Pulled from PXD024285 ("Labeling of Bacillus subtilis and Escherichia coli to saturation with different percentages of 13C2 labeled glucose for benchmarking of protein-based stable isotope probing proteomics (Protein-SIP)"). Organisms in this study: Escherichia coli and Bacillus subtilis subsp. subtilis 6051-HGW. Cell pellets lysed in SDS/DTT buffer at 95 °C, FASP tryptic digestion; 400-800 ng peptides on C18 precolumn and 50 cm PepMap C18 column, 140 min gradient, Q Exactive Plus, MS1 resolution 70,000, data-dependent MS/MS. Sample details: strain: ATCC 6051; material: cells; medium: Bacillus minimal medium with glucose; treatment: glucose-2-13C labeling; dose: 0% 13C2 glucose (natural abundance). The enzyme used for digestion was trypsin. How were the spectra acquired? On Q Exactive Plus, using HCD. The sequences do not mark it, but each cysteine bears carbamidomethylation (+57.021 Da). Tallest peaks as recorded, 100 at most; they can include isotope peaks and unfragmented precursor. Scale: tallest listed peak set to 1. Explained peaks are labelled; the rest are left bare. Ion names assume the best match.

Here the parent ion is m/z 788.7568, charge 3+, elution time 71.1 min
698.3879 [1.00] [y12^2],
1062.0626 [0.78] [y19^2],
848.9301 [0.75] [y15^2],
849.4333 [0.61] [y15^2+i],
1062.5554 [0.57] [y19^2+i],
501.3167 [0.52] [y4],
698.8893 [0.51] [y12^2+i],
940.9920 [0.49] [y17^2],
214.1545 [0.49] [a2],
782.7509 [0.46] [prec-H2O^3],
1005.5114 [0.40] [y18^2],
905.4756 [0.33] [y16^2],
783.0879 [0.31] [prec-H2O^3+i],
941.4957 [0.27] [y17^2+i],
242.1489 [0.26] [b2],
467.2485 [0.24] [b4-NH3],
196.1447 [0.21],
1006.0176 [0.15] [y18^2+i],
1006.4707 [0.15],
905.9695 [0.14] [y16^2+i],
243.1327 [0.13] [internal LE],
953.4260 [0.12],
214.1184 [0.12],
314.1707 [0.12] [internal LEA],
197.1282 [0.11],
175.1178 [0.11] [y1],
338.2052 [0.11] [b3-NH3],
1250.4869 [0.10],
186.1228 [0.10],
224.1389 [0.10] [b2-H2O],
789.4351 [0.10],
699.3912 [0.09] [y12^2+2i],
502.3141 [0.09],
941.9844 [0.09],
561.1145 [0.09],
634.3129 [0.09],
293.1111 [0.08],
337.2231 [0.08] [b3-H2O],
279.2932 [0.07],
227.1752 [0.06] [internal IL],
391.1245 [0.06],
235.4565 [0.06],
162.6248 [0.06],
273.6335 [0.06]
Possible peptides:
1. QILEAIGEDPNREGLLDTPKR (0.90)
Chemical formula: C101H170N30O35 | Theoretical neutral mass: 2363.2445 Da | Mass error: +1.7 ppm | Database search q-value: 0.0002 | Precursor neutral mass: 2363.249 Da | Order not fixed by the main ion series: Q1-I2, G7-D9, P10-D17, T18-K20